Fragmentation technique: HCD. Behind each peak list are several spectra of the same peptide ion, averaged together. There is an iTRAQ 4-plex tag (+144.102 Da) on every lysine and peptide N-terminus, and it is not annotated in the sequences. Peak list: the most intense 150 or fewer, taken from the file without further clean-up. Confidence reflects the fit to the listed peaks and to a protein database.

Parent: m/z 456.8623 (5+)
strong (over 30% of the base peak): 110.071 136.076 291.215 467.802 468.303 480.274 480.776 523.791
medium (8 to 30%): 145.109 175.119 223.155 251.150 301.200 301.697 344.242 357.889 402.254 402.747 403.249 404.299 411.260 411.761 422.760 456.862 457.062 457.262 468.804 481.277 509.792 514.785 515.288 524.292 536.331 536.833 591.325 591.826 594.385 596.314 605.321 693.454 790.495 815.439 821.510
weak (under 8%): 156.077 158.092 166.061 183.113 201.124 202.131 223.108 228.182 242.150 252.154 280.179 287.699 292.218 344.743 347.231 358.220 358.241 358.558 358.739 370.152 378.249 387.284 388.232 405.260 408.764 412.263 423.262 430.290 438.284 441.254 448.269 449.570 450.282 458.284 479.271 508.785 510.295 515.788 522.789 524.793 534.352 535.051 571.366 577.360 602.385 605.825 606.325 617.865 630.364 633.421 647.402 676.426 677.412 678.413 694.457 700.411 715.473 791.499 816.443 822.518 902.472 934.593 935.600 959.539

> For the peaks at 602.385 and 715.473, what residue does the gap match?
The observed gap, 113.088, agrees with the residue mass of leucine or isoleucine (L/I), 113.084.

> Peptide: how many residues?
Residues: 15.

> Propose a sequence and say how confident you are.
1. GQKLEDSYHLQVFKR (almost certain, 99%)

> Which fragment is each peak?
mz,ion
110.071,imm. H
136.076,imm. Y
145.109,cleaved tag
158.092,y1-NH3
175.119,y1
202.131,b1
223.155,int. HL-CO
242.150,int. LQ
251.150,int. HL
252.154,int. HL isotope
301.697,b3++
347.231,y4++
357.889,y7+++
358.220,y7+++ isotope
358.241,b4++
358.558,y7+++ 2nd isotope
358.739,b4++ isotope
402.747,y5-NH3++
403.249,y5-NH3++ isotope
411.260,y5++
411.761,y5++ isotope
412.263,y5++ 2nd isotope
422.760,b5++
423.262,b5++ isotope
430.290,y2-NH3
441.254,y9+++
449.570,b9+++
456.862,precursor^5
457.062,precursor^5 isotope
457.262,precursor^5 2nd isotope
467.802,y6++
468.303,y6++ isotope
468.804,y6++ 2nd isotope
480.274,b6++
480.776,b6++ isotope
481.277,b6++ 2nd isotope
514.785,b7-H2O++
515.288,b7-H2O++ isotope
515.788,b7-H2O++ 2nd isotope
523.791,b7++
524.292,b7++ isotope
524.793,b7++ 2nd isotope
536.331,y7++
536.833,y7++ isotope
577.360,y3-NH3
594.385,y3
596.314,b8-H2O++
602.385,b3
605.321,b8++
605.825,b8++ isotope
606.325,b8++ 2nd isotope
617.865,y8++
630.364,int. KLED
647.402,int. QVFK
676.426,y4-NH3
693.454,y4
694.457,y4 isotope
715.473,b4
821.510,y5
822.518,y5 isotope
934.593,y6
935.600,y6 isotope
959.539,b6